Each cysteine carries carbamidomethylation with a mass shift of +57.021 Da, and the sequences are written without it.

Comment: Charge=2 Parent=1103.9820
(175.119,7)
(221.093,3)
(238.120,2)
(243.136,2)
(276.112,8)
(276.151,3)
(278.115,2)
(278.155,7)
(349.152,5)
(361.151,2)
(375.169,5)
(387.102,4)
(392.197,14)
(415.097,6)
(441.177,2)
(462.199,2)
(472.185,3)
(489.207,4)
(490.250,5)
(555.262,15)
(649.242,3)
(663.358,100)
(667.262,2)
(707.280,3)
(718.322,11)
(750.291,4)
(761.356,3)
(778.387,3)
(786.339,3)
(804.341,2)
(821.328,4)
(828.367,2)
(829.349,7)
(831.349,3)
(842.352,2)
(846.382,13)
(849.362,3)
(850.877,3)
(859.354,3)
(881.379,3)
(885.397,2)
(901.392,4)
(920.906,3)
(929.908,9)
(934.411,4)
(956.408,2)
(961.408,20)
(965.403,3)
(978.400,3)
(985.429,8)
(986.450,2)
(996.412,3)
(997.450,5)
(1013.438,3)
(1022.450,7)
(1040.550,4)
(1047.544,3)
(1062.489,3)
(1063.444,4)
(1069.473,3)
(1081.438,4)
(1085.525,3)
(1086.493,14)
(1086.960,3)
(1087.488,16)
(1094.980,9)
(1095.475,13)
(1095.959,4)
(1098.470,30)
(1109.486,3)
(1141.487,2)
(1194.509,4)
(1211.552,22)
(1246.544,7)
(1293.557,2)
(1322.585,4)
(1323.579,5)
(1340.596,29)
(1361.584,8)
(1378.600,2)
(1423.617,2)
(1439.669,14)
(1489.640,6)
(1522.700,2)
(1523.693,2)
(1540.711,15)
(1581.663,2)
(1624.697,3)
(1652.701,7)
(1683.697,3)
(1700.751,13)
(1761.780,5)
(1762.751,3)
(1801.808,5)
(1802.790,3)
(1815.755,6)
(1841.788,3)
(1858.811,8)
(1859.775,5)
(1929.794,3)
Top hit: YGQGTCTVELHDQYYNMK, very high, 99%
PTMs: only the fixed ones; Formula: C95H139N25O32S2; Backbone bonds with an ion: 16 of 17; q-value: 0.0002; From protein: Peptidase T (pepT, D8DUS1); Measured neutral mass: 2205.949 Da
Peak identities: 221.093 (b2) | 243.136 (internal-EL) | 278.115 (internal-YN) | 278.155 (y2) | 349.152 (b3) | 375.169 (y3-NH3) | 392.197 (y3) | 441.177 (internal-YYN) | 462.199 (internal-TCTV) | 489.207 (b5-H2O) | 555.262 (y4) | 649.242 (b6-H2O) | 667.262 (b6) | 718.322 (y5) | 750.291 (b7-H2O) | 829.349 (y6-NH3) | 842.352 (y13-NH3++) | 846.382 (y6) | 849.362 (b8-H2O) | 850.877 (y13++) | 901.392 (y14++) | 920.906 (y15-H2O++) | 929.908 (y15++) | 956.408 (b16-H2O++) | 961.408 (y7) | 965.403 (b16++) | 978.400 (b9-H2O) | 985.429 (y16-NH3++) | 996.412 (b9) | 1013.438 (y17-H2O++) | 1022.450 (y17++) | 1081.438 (y8-NH3) | 1094.980 (precursor-H2O++) | 1095.475 (precursor-NH3++) | 1098.470 (y8) | 1109.486 (b10) | 1194.509 (y9-NH3) | 1211.552 (y9) | 1246.544 (b11) | 1322.585 (y10-H2O) | 1323.579 (y10-NH3) | 1340.596 (y10) | 1361.584 (b12) | 1439.669 (y11) | 1489.640 (b13) | 1522.700 (y12-H2O) | 1523.693 (y12-NH3) | 1540.711 (y12) | 1652.701 (b14) | 1683.697 (y13-NH3) | 1700.751 (y13) | 1801.808 (y14) | 1815.755 (b15) | 1841.788 (y15-NH3) | 1858.811 (y15) | 1929.794 (b16)

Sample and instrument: Source organism: Segatella baroniae B14. Recorded for this sample: strain: B14; material: cells; medium: M2-B. Proteins were digested with trypsin. Instrument = Q Exactive HF; fragmentation = HCD.